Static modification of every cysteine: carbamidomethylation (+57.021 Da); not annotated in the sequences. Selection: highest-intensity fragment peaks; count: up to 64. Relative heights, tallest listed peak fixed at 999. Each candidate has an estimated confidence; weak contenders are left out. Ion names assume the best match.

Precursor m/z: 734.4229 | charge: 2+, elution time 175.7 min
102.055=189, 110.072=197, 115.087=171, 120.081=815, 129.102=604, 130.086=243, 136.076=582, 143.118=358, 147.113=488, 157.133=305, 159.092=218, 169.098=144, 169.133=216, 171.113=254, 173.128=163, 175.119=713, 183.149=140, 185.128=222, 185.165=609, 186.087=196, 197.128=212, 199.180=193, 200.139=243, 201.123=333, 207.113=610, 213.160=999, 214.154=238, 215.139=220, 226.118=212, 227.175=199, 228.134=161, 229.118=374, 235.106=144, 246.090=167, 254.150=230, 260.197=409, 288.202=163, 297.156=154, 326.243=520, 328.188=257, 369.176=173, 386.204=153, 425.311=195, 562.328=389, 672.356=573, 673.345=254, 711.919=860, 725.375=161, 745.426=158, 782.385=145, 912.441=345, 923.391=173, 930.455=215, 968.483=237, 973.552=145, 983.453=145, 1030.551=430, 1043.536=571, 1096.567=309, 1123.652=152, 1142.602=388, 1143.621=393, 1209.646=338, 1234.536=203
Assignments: 175.119 -> y1 +R, 930.455 -> y8, 1043.536 -> y9 +L, 1142.602 -> y10 +V, 213.160 -> b2 +VL, 326.243 -> b3 +I, 425.311 -> b4 +V, 912.441 -> y8-H2O, 185.165 -> a2, 102.055 -> immonium E
Leading candidate: VLIVLT(+27.99)EPSDVVR
How sure: 0.85
Chemical formula: C66H114N16O21
Calculated mass: 1466.8344 Da
Matched intensity: 24%
Bond coverage: 5 of 12
Measured neutral mass: 1466.831 Da
Stretches of unproven order: V1-L2, T6-V12

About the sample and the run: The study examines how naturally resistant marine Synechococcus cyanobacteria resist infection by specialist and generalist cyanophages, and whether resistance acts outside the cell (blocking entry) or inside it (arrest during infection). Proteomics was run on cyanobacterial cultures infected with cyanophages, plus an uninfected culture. Conditions of this sample: organism: Synechococcus; treatment: uninfected. Proteolysis was carried out with trypsin. Setup: Q Exactive, HCD.